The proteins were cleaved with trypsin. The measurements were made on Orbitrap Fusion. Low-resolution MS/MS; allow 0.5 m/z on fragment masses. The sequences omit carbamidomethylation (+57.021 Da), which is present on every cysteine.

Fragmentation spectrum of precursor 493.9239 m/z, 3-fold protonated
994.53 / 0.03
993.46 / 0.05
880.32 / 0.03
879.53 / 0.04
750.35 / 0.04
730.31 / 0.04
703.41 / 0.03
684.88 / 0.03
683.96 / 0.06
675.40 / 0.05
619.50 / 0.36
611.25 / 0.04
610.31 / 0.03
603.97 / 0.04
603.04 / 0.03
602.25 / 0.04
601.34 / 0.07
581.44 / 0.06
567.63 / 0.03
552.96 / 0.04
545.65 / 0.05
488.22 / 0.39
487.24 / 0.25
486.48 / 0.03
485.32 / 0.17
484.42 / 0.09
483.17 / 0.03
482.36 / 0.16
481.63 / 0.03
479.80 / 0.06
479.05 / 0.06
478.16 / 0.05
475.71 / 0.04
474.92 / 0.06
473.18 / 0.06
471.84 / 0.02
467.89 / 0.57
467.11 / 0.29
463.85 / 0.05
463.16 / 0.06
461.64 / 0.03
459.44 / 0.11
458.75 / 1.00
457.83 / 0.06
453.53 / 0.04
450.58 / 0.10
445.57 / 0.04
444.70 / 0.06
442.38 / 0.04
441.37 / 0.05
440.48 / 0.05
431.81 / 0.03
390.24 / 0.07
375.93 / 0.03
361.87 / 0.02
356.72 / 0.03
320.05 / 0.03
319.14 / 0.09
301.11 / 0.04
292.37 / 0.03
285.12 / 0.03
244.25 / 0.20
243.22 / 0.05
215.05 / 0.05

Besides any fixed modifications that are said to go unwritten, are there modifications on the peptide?
Nope.

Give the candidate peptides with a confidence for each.
IESLHAVENPASGR [99%]

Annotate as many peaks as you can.
b2	243.22
y5++	244.25
y3	319.14
y4	390.24
y9++ or y13-H2O+++	450.58
y5	487.24
parent-H2O+++	488.22
b11++	581.44
y6	601.34
y12++	619.50
y13++	683.96
y7	730.31
b7	750.35
b8	879.53
b9	993.46
b9 M+1	994.53

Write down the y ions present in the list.
y3, y4, y5, y6, y7, y12 and y13.